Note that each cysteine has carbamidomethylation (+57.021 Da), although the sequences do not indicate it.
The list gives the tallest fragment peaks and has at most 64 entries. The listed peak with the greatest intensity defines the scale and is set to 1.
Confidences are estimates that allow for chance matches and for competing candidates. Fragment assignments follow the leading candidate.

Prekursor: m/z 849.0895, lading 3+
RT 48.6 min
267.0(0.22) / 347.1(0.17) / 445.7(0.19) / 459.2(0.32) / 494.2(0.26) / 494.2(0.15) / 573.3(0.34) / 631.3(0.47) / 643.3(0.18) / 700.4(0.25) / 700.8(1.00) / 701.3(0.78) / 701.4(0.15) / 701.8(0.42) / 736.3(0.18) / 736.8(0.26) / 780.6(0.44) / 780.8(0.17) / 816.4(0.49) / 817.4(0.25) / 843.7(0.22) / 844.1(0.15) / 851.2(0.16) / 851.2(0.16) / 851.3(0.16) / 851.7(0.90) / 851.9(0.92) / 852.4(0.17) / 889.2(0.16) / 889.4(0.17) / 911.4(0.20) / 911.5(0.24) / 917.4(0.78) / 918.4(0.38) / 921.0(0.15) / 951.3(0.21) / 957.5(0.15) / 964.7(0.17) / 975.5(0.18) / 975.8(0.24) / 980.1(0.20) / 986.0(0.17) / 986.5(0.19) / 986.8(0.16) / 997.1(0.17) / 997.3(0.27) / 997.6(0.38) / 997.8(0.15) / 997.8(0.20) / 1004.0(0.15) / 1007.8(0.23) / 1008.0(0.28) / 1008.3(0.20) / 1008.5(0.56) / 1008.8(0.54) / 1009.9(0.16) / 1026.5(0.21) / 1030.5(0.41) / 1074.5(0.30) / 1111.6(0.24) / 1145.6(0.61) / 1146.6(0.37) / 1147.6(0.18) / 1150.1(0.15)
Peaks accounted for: y3 +GDR (347.1); y4 +F (494.2); y5 +H (631.3); y7 +GQ (816.4); y8 +T (917.4); y8^2 (459.2); y9 +L (1030.5); y12^2 +PSW (700.8); y13^2 +A (736.8); y18^2 (997.3); b5 (700.4); b8 +PGG (911.5); b9 +Y (1074.5); b10 +A (1145.6); b10^2 (573.3); b18^2 (1026.5); y7 M+1 (817.4); y8 M+1 (918.4)
Hits: {"RPLWFPGGYAPSWLTGQHFGDR": "confident, 99%"}
Modifications: none
Formula: C121H165N33O29
Calculated monoisotopic mass: 2544.2451 Da
Bond coverage: 11 of 21
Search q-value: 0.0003
Neutral mass: 2544.247 Da
Stretches of unproven order: R1-W4, P6-G8, P11-W13, G16-Q17, G20-R22

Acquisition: Sample from Euglena gracilis. The digestion used trypsin. Fragments were measured at unit resolution, so match them within 0.5 m/z.